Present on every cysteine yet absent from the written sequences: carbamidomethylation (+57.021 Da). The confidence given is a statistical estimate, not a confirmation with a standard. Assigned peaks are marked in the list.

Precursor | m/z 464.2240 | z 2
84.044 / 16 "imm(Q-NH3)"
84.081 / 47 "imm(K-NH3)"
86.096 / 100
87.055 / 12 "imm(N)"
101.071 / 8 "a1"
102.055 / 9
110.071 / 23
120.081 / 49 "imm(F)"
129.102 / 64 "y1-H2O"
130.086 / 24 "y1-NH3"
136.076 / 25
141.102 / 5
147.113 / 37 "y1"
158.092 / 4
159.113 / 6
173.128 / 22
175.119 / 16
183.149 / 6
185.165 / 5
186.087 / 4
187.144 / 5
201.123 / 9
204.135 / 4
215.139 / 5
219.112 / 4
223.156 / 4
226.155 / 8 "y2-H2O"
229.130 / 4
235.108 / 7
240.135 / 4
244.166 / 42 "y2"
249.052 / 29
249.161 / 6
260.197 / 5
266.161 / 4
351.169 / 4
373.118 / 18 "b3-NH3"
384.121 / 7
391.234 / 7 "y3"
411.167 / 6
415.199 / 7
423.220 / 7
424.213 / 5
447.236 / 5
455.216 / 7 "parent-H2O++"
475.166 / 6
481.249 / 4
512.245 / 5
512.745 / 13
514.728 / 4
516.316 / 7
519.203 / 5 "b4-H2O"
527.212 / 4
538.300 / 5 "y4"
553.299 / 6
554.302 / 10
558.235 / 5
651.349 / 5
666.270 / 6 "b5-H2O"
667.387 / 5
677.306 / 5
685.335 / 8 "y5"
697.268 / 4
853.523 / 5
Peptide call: QNM[Oxidation]FFPK
Certainty: 99%
Calculated mass: 926.4320 Da | Mass error: +1.5 ppm | Backbone bonds with an ion: 5 of 6 | Observed mass: 926.433 Da

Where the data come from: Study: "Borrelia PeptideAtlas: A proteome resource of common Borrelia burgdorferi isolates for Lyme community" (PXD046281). The biological material was derived from Borreliella burgdorferi. Sample conditions: run type: fraction series; strain: B31-5A4; extract: total proteome, high pH reversed-phase fractionation; fraction: fraction 4.